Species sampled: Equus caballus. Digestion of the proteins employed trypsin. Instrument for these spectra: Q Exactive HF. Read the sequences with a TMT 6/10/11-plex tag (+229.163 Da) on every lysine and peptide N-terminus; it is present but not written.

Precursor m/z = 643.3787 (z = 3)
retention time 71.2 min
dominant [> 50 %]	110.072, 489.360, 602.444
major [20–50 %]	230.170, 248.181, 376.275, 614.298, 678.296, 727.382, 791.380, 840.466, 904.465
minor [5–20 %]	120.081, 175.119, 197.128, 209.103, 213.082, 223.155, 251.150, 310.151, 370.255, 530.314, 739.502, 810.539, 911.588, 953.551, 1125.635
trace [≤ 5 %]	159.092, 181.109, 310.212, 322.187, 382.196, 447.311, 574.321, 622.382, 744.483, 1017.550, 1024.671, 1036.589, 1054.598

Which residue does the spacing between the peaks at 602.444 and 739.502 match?
The gap equals 137.058 and corresponds to histidine (H), which has a residue mass of 137.059.

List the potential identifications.
M[Oxidation]GEDILITAHILK - 0.99

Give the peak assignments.
110.072 [Imm-H], 181.109 [int(AH-CO)], 209.103 [int(AH)], 223.155 [int(HI-CO)], 230.170 [cleaved tag], 251.150 [int(HI)], 310.151 [int(TAH)], 322.187 [int(AHI)], 370.255 [y4²⁺], 376.275 [y1], 489.360 [y2], 602.444 [y3], 614.298 [b4-CH4SO], 678.296 [b4], 727.382 [b5-CH4SO], 739.502 [y4], 791.380 [b5], 810.539 [y5], 840.466 [b6-CH4SO], 904.465 [b6], 911.588 [y6], 953.551 [b7-CH4SO], 1017.550 [b7], 1024.671 [y7], 1054.598 [b8-CH4SO], 1125.635 [b9-CH4SO]

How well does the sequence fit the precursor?
Calculated m/z 643.3812 implies an error of -3.9 ppm.

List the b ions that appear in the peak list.
b4, b5, b6 and b7.